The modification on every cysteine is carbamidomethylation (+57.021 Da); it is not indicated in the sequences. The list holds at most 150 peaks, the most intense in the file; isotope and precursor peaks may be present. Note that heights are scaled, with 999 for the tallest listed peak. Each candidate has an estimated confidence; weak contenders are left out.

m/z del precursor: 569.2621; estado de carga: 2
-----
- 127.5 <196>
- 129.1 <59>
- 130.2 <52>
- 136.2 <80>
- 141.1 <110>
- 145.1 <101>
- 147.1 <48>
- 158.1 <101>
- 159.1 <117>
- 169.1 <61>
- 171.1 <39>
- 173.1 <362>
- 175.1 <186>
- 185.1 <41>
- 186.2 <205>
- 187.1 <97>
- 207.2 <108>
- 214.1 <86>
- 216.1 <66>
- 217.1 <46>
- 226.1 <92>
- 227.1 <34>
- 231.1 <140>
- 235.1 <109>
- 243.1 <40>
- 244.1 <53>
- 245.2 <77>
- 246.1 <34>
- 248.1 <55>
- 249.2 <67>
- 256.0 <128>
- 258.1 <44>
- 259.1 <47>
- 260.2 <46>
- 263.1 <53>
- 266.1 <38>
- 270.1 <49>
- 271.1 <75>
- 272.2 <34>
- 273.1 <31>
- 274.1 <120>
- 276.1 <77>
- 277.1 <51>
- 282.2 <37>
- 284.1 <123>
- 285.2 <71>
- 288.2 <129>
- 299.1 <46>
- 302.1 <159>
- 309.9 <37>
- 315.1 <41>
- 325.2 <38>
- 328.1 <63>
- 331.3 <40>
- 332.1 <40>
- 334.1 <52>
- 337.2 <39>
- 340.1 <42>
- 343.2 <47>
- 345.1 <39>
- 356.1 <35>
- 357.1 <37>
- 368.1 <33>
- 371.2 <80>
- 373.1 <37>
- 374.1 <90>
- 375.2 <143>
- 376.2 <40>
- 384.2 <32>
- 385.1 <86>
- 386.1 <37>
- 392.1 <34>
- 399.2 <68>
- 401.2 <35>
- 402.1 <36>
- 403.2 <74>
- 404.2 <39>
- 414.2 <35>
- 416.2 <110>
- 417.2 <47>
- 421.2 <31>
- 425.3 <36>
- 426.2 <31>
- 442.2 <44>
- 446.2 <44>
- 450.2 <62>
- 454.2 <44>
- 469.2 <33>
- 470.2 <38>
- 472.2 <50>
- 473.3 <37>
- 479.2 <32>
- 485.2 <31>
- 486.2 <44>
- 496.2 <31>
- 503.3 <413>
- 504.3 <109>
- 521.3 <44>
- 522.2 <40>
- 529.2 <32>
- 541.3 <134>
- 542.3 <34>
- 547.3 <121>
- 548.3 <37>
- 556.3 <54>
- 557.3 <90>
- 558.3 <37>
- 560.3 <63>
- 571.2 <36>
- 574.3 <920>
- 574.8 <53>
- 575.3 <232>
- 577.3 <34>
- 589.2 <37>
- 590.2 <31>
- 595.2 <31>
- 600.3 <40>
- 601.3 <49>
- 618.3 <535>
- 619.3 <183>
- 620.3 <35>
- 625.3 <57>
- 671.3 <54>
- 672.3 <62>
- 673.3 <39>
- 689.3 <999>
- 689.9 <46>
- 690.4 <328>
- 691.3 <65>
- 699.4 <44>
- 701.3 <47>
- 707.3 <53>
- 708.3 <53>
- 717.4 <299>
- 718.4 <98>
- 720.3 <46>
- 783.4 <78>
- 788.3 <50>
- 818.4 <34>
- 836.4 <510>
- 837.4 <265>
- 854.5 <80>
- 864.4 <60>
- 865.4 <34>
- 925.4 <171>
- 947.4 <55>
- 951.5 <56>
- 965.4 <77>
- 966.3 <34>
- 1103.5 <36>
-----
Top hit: GDEFDASQLR (prob. 0.99)
Mods: none; Matched intensity: 39%; Cleavages seen: 8 of 9; Residues the ladder does not order: G1-D2
Ion assignments: a2 at 145.1; y1-17 at 158.1; b2 at 173.1; y1 at 175.1; y2-18 at 270.1; y2-17 at 271.1; a3 at 274.1; b3-18 at 284.1; y2 at 288.2; b3 at 302.1; y3-17 at 399.2; y3 at 416.2; a4 at 421.2; y4-18 at 485.2; y4-17 at 486.2; y4 at 503.3; y4 isotope at 504.3; y5-18 at 556.3; y5-17 at 557.3; y5-17 isotope at 558.3; y5 at 574.3; y6-18 at 671.3; y6-17 at 672.3; y6 at 689.3; y7-18 at 818.4; y7 at 836.4; y7 isotope at 837.4; y8 at 965.4; y8 isotope at 966.3

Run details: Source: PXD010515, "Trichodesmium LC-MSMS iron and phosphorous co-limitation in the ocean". The sample was taken from Trichodesmium erythraeum IMS101. The sample: strain: IMS101. For digestion, trypsin was used. Data were collected on Orbitrap Fusion. Low-resolution MS/MS; allow 0.5 m/z on fragment masses.